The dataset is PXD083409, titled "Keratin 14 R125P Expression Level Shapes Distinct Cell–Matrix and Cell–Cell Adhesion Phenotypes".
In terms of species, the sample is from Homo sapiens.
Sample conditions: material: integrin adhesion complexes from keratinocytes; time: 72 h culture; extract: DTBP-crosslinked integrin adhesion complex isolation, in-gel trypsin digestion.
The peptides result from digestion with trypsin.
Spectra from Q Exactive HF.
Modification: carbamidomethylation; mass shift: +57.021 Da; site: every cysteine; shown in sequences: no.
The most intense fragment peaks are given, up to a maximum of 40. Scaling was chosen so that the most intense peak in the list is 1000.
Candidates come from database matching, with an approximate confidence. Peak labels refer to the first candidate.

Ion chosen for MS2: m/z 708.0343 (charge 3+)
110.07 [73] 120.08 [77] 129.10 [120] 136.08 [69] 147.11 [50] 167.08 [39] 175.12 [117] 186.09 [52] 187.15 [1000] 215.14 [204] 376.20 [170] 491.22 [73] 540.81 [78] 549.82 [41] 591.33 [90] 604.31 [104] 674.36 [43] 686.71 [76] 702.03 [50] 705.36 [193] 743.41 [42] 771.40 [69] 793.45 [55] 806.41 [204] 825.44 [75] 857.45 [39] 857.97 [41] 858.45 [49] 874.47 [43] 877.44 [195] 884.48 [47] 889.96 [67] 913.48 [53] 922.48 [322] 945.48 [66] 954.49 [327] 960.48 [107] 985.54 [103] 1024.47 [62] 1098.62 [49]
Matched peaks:
175.12  y1
376.20  y3
491.22  y4
604.31  y5
705.36  y6
806.41  y7
877.44  y8
1024.47  y9
825.44  y14^2
889.96  y15^2
954.49  y16^2
215.14  b2
857.45  b7
985.54  b8
1098.62  b9
549.82  b9^2
960.48  y9-64
857.97  y15-64^2
922.48  y16-64^2
945.48  y16-18^2
540.81  b9-18^2
187.15  a2
686.71  prec-64^3
702.03  prec-18^3
Peptide call: TIEELRDKIM[Oxidation]ATTIDNSR (confidence 99%)
Chemical formula: C87H152N26O33S